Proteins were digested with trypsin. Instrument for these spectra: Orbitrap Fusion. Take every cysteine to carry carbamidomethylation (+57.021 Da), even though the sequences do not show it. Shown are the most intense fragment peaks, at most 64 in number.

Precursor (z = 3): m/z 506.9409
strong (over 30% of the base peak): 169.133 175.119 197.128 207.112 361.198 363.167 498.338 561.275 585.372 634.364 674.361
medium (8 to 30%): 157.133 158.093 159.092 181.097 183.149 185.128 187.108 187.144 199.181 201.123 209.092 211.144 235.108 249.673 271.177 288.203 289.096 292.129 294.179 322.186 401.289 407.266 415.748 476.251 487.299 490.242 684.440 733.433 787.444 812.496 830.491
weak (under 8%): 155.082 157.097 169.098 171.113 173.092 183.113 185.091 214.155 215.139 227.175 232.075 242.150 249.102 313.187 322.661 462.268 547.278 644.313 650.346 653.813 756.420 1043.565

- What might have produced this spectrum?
  * AYQIACQVSPILR | almost certain

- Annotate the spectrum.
  y1-NH3: 158.09
y1: 175.12
a2: 207.11
b2: 235.11
y4++: 249.67
y2-NH3: 271.18
y2: 288.20
QIA internal: 313.19
b3: 363.17
y3: 401.29
b4: 476.25
y4: 498.34
y5: 585.37
y6: 684.44
y7: 812.50
y9: 1043.57
Probable second peptide in the scan: LAPVFGAALR/2 at m/z 507.81, with b2 185.13, y5 487.30, y6 634.36, y7 733.43, y8 830.49